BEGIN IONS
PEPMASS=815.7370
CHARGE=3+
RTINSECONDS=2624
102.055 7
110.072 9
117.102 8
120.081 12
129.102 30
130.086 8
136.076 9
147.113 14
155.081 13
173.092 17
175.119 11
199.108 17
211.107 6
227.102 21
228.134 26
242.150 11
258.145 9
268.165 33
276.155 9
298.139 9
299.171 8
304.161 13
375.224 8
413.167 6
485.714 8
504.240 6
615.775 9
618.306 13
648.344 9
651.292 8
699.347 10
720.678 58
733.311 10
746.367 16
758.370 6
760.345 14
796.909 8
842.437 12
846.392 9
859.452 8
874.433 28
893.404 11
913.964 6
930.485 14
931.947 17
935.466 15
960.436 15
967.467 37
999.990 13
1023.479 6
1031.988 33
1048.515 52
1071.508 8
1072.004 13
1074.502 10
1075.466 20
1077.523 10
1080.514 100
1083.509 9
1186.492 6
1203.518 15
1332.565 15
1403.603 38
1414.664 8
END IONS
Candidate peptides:
1. ATLPEADGERQSIM(+15.99)AIQNEVEK: very high
Modifications: oxidation on M14 | Molecular formula: C101H169N29O39S | Calculated monoisotopic mass: 2444.1853 Da | Intensity explained: 66% | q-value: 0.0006 | Protein: Alpha-actinin-2 (ACTN2, P35609) | Protein positions: 563-584 | Taxon: Homo sapiens | Residues whose order the peaks leave open: A1-T2, G8-I13, N18-E19
Annotated peaks: 147.113 y1 | 276.155 y2 | 375.224 y3 | 618.306 y5 | 746.367 y6 | 859.452 y7 | 930.485 y8 | 1077.523 y9 | 874.433 y15^2 | 931.947 y16^2 | 967.467 y17^2 | 1031.988 y18^2 | 1080.514 y19^2 | 720.678 y19^3 | 758.370 y20^3 | 173.092 b2 | 129.102 y1-H2O | 130.086 y1-NH3 | 258.145 y2-H2O | 842.437 y15-CH4SO^2 | 935.466 y17-CH4SO^2 | 999.990 y18-CH4SO^2 | 1048.515 y19-CH4SO^2 | 1071.508 y19-H2O^2 | 1072.004 y19-NH3^2 | 155.081 b2-H2O | 268.165 b3-H2O | 1023.479 b10-NH3 | 199.108 int. PE-CO | 227.102 int. PE | 242.150 int. IQ | 298.139 int. PEA | 413.167 int. PEAD | 102.055 imm. E

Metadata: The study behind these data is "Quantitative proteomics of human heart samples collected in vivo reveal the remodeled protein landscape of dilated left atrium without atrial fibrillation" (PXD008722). Species: Homo sapiens. Recorded for this sample: material: right atrium biopsy; clinical group: mitral valve regurgitation; fraction: 9. The proteins underwent trypsin digestion. Instrument: Q Exactive (fragmentation by HCD).